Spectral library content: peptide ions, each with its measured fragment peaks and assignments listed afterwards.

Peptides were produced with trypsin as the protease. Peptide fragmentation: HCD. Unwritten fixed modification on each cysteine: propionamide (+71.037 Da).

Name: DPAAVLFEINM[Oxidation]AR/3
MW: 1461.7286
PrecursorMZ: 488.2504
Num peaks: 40
102.055 160 E immonium
120.071 54
120.081 999 F immonium
129.103 162
130.086 57
136.076 80
143.118 100 int. AV-CO
147.113 85
159.092 77
169.097 61 int. PA
171.112 57 int. AV
175.119 143 y1
183.149 138
185.092 103 a2
197.128 60
199.108 92
213.086 88 b2
227.102 69
233.165 56
240.134 115 int. PAA
246.157 71 y2
263.139 286
274.187 84
284.124 102 b3
301.244 67
339.202 69 int. PAAV
355.160 247 b4
393.191 65 y3
443.234 237 y4-CH4SO
454.231 304 b5
507.232 297 y4
556.321 152 y5-CH4SO
567.312 209 b6
617.400 131
620.317 201 y5
685.365 81 y6-CH4SO
714.379 74 b7
748.432 126
749.364 78 y6
877.475 96
Certainty: confident